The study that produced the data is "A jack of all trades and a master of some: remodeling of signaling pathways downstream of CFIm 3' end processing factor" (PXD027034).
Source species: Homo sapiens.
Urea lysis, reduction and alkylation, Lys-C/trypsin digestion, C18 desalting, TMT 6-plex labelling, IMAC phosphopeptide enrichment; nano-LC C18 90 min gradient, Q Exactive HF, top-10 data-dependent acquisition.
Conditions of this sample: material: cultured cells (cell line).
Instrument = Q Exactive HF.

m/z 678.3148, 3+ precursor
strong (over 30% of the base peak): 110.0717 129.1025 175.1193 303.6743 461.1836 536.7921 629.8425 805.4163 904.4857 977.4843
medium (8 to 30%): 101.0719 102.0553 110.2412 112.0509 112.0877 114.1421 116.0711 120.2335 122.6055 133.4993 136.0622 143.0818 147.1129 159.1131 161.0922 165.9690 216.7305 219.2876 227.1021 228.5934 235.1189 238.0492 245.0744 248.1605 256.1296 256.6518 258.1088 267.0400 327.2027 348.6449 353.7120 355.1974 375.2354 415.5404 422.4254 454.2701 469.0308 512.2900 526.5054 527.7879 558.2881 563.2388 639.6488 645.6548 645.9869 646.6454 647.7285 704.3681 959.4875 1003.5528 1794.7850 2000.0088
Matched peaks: -
Rank 1: no peptide assigned
Measured neutral mass: 2031.923 Da